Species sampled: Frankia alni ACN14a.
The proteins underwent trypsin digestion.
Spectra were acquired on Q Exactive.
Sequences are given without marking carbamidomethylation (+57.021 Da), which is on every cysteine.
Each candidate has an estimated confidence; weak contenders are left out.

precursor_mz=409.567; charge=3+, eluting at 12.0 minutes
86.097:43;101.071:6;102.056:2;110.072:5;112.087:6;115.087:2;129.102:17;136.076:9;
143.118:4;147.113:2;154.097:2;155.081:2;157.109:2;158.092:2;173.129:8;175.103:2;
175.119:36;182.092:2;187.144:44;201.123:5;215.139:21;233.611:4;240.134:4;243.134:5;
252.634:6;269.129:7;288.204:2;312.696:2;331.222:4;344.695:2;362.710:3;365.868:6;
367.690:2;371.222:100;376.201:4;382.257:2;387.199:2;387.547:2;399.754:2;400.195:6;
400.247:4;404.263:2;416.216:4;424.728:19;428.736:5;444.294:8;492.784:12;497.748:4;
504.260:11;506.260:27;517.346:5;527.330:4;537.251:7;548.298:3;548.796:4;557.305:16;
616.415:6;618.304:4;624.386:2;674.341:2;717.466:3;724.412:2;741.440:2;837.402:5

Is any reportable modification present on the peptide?
None.

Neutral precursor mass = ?
Neutral mass = 3 × (m/z − 1.00728) = 1225.679 Da.

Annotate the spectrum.
175.119: y1 +R
331.222: y2 +R
741.440: y6
428.736: y7++ +D
492.784: y8++ +K
557.305: y9++ +E
243.134: b2 +IE
157.109: y1-H2O
158.092: y1-NH3
724.412: y6-NH3
362.710: y6-NH3++
548.298: y9-H2O++
548.796: y9-NH3++
215.139: a2
86.097: imm. L/I
102.056: imm. E
112.087: imm. R-NH3

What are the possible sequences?
IEKDPALERR
How sure: almost certain
Competing matches: n/a